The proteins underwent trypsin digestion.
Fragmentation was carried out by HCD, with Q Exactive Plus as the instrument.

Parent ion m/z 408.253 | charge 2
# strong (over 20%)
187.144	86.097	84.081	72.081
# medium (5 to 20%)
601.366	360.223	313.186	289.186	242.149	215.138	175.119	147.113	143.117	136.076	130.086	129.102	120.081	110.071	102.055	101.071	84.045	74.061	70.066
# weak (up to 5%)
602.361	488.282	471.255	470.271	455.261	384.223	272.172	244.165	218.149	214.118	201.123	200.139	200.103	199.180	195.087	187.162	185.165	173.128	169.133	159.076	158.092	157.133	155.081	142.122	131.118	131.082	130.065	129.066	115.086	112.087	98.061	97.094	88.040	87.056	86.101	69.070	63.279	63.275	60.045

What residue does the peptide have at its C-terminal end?
Lysine, symbol K.

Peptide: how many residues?
The peptide has 8 residues.

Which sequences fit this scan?
* TILQAAAK: very strong, 99%

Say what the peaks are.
[(74.061, "a1"), (84.045, "imm(Q-NH3)"), (84.081, "imm(K-NH3)"), (86.097, "imm(L/I)"), (101.071, "imm(Q)"), (129.102, "y1-H2O"), (130.086, "y1-NH3"), (147.113, "y1"), (187.144, "a2"), (200.103, "int QA"), (200.139, "y2-H2O"), (201.123, "y2-NH3"), (214.118, "int AAA"), (215.138, "b2"), (218.149, "y2"), (242.149, "int LQ"), (289.186, "y3"), (313.186, "int LQA"), (360.223, "y4"), (384.223, "int LQAA"), (471.255, "y5-NH3"), (488.282, "y5"), (601.366, "y6")]

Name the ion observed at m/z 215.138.
The ion observed at m/z 215.138 is b2. It represents the first 2 residues (TI), charge 1+.

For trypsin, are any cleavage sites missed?
No, none.